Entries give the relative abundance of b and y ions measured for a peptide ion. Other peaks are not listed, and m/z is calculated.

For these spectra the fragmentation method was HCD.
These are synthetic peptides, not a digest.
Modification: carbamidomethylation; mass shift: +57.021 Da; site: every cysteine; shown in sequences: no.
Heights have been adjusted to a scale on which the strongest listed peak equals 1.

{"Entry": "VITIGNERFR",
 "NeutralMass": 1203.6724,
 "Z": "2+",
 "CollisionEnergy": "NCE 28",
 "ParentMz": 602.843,
 "mz": [496.7672,213.1598,175.1190,314.2074,553.3093,478.2885,992.5272,778.3954,446.2434,322.1874,1030.5680,891.4796,883.4996,727.3985,389.7014,427.2915,721.3740],
 "intensity": [1.00,0.72,0.57,0.52,0.46,0.46,0.44,0.33,0.26,0.19,0.18,0.15,0.13,0.08,0.08,0.04,0.04],
 "annotation": ["y8++","b2+","y1+","b3+","y9++","y3+","y8+","y6+","y7++","y2+","b9+","y7+","b8+","b7+","y6++","b4+","y5+"]}

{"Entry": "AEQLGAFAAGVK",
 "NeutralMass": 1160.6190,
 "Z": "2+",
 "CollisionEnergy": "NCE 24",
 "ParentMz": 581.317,
 "mz": [720.4039,329.1456,833.4880,481.2769,201.0870,592.3453,961.5466,442.2296,663.3824,147.1128,445.2769,374.2398,570.2882,499.2511,303.2027,545.7982,360.7056,717.3566,788.3937],
 "intensity": [1.00,0.59,0.44,0.30,0.28,0.24,0.22,0.19,0.16,0.13,0.10,0.06,0.06,0.05,0.04,0.04,0.04,0.03,0.03],
 "annotation": ["y8+","b3+","y9+","y10++","b2+","y6+","y10+","b4+","y7+","y1+","y5+","y4+","b6+","b5+","y3+","y11++","y8++","b7+","b8+"]}

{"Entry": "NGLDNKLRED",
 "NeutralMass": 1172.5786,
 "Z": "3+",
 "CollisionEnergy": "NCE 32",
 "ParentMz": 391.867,
 "mz": [445.2223,532.2725,387.7089,419.1885,660.3675,134.0448,530.2751,889.4374,330.6874,774.4105,501.7644,172.0717],
 "intensity": [1.00,0.70,0.65,0.42,0.22,0.19,0.18,0.15,0.13,0.11,0.07,0.07],
 "annotation": ["y7++","y4+","y6++","y3+","y5+","y1+","y9++","y7+","y5++","y6+","y8++","b2+"]}

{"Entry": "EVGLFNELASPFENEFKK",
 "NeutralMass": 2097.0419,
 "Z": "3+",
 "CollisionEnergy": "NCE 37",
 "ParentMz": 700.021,
 "mz": [1038.5255,1196.5946,1125.5575,519.7664,229.1183,665.3617,941.4727,1309.6787,794.4043,147.1128,286.1397,422.2762,275.2078,563.2824,1438.7213,598.8010,850.4199],
 "intensity": [1.00,0.70,0.59,0.43,0.32,0.31,0.27,0.26,0.24,0.22,0.22,0.20,0.19,0.14,0.09,0.06,0.06],
 "annotation": ["y8+","y10+","y9+","y8++","b2+","y5+","y7+","y11+","y6+","y1+","b3+","y3+","y2+","y9++","y12+","y10++","y14++"]}

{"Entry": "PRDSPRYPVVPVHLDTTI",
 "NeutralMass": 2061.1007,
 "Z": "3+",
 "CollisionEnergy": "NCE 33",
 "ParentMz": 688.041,
 "mz": [682.3777,750.9072,584.3171,864.9626,132.1019,355.1906,632.8435,233.1496,369.1881,807.4492,562.3083,436.7223,534.7829,254.1611,872.4373,699.3672,334.1973,895.4883,449.2242],
 "intensity": [1.00,0.33,0.23,0.11,0.08,0.08,0.06,0.06,0.05,0.05,0.05,0.05,0.04,0.03,0.02,0.02,0.02,0.02,0.02],
 "annotation": ["b12++","b13++","b10++","b15++","y1+","b6++","b11++","y2+","b3+","b14++","y5+","b7++","b9++","b2+","b7+","y6+","y3+","y8+","y4+"]}

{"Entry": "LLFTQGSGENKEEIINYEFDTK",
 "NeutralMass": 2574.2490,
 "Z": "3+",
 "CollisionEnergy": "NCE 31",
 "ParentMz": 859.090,
 "mz": [227.1754,248.1605,916.4047,986.9604,1029.4888,1175.0477,1101.5134,802.3618,510.2558,363.1874,639.2985,147.1128,1142.5729,958.4496,374.2438,1050.9896,717.3490,1433.6907,914.9336,1271.6154,1400.6580,887.4545,475.2915,804.4250,1231.5897,764.8801,1528.7529,821.9016,700.8326],
 "intensity": [1.00,0.61,0.51,0.41,0.40,0.34,0.33,0.32,0.31,0.24,0.23,0.15,0.14,0.12,0.12,0.11,0.11,0.11,0.11,0.09,0.09,0.09,0.09,0.08,0.08,0.06,0.05,0.05,0.04],
 "annotation": ["b2+","y2+","y7+","y17++","y8+","y20++","y19++","y6+","y4+","y3+","y5+","y1+","y9+","y16++","b3+","y18++","b13++","b13+","y15++","y10+","y11+","b16++","b4+","b8+","y21++","y12++","y12+","y13++","y11++"]}

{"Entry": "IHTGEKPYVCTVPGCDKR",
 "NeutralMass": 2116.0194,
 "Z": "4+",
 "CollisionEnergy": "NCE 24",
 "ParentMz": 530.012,
 "mz": [622.9661,732.3458,366.6765,251.1503,643.8135,635.2930,589.2835,593.2897,546.7499,693.3477,513.2744,484.5638,303.2139,726.3421,352.1979,152.1106,668.6524,596.2841,578.2715,463.7402,538.2620,666.3569,416.2107,907.9136,175.1190,418.2408,395.8622,466.7346,397.8585,677.8157,932.4619,429.5448,289.6394,1025.5415,382.2085,527.2621,831.4141,1385.6882,926.4730,364.8357,1092.4924,333.6821,318.1501,883.4216,570.2764],
 "intensity": [1.00,0.97,0.76,0.52,0.38,0.20,0.15,0.13,0.11,0.11,0.10,0.09,0.09,0.08,0.08,0.07,0.07,0.06,0.05,0.04,0.04,0.03,0.03,0.02,0.02,0.02,0.02,0.02,0.02,0.01,0.01,0.01,0.01,0.01,0.01,0.01,0.01,0.01,0.01,0.01,0.01,0.01,0.01,0.01,0.01],
 "annotation": ["y16+++","y6+","y6++","b2+","b11++","y5+","y15+++","b10++","y9++","b12++","b9++","y12+++","y2+","y12++","b3+","y2++","y17+++","y10++","y4+","b8++","b5+","b6+","y7++","b16++","y1+","y3+","b10+++","y8++","y10+++","y11++","y8+","b11+++","y4++","b9+","b7++","y13+++","y7+","b12+","b8+","y9+++","y9+","b6++","y5++","y15++","y14+++"]}

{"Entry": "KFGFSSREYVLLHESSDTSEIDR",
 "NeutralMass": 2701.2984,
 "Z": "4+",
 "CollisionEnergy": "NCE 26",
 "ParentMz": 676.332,
 "mz": [858.7418,809.7189,565.2947,714.3877,1009.4432,175.1190,522.2805,661.6584,594.3054,619.3046,657.8457,638.2760,720.3522,922.4113,403.2299,782.9172,1138.4858,654.3246,532.2725,695.3409,835.3792,601.3036,767.3658,276.1707,623.3161,290.1459,551.7695],
 "intensity": [1.00,0.51,0.48,0.42,0.31,0.26,0.26,0.23,0.21,0.21,0.19,0.19,0.18,0.17,0.15,0.12,0.12,0.10,0.10,0.09,0.08,0.06,0.06,0.05,0.04,0.03,0.03],
 "annotation": ["y22+++","y21+++","b14+++","b12++","y9+","y1+","b13+++","b17+++","b15+++","y5+","b11++","y11++","y6+","y8+","y3+","b13++","y10+","b6+","y4+","b18+++","y7+","b10++","b20+++","b2+","b16+++","y2+","b9++"]}

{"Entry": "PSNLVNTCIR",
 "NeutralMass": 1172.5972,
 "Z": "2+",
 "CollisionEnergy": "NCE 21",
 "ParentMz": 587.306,
 "mz": [663.3243,762.3927,412.2191,511.2875,989.5197,299.1350,185.0921,1076.5518,875.4767,549.2814,175.1190,495.2635,448.2337,625.3304,999.4928,288.2030,538.7795,726.3781],
 "intensity": [1.00,0.98,0.68,0.52,0.41,0.27,0.26,0.26,0.25,0.22,0.13,0.12,0.11,0.11,0.08,0.05,0.05,0.03],
 "annotation": ["y5+","y6+","b4+","b5+","y8+","b3+","b2+","y9+","y7+","y4+","y1+","y8++","y3+","b6+","b9+","y2+","y9++","b7+"]}

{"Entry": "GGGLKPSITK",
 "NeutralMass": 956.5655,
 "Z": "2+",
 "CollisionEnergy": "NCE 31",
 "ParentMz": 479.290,
 "mz": [147.1128,545.3293,248.1605,710.4196,673.4243,450.7793,422.2686,285.1557,811.4672,597.3355,115.0502,413.2507,172.0717],
 "intensity": [1.00,0.83,0.65,0.60,0.39,0.27,0.26,0.24,0.22,0.17,0.11,0.11,0.11],
 "annotation": ["y1+","y5+","y2+","b8+","y6+","y9++","y8++","b4+","b9+","b7+","b2+","b5+","b3+"]}